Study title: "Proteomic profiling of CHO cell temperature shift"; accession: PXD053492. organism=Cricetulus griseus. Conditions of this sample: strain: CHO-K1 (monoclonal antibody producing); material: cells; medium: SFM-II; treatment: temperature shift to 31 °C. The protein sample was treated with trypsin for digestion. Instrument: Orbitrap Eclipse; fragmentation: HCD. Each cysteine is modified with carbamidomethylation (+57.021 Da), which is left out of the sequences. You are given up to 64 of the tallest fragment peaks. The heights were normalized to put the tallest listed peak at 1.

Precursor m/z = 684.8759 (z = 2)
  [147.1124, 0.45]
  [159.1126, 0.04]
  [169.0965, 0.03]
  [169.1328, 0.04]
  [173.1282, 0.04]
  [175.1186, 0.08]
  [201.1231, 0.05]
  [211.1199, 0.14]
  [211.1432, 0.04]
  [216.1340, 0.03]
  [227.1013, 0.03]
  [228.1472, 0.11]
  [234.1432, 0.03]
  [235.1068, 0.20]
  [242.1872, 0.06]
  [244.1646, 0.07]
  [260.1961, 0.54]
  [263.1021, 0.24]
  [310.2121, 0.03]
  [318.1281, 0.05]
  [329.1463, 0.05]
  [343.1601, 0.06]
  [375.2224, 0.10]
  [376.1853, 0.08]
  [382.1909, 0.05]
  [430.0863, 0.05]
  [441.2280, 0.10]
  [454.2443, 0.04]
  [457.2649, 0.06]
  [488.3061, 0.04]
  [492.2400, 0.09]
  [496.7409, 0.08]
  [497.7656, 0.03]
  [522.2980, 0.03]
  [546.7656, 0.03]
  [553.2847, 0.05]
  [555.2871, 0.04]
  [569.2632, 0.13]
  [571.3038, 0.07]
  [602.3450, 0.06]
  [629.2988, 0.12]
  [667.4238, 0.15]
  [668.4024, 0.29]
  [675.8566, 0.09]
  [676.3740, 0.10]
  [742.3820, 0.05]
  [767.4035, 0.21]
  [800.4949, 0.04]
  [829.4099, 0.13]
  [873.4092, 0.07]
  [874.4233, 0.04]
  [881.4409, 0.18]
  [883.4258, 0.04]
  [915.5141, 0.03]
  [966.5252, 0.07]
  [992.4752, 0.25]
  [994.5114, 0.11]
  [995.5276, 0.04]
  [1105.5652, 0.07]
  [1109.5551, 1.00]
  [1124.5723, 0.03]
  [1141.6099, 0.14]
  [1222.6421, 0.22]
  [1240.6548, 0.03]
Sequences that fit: {"ARPEDVVNLDLK": 0.99}
Modified residues: none
Calculated monoisotopic mass: 1367.7409 Da
Mass error: -2.7 ppm
Cleavages seen: 8 of 11
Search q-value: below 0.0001
Measured neutral mass: 1367.737 Da
Residues the ladder does not order: A1-R2, P3-E4
Assignments: 147.11 -> y1, 260.20 -> y2, 375.22 -> y3, 488.31 -> y4, 602.35 -> y5, 800.49 -> y7, 915.51 -> y8, 1141.61 -> y10, 571.30 -> y10(2+), 228.15 -> b2, 454.24 -> b4, 569.26 -> b5, 767.40 -> b7, 881.44 -> b8, 441.23 -> b8(2+), 497.77 -> b9(2+), 1109.56 -> b10, 555.29 -> b10(2+), 1222.64 -> b11, 242.19 -> y2-18, 1124.57 -> y10-17, 211.12 -> b2-17, 546.77 -> b10-17(2+), 676.37 -> prec-17(2+), 227.10 -> int(PE), 343.16 -> int(NLD)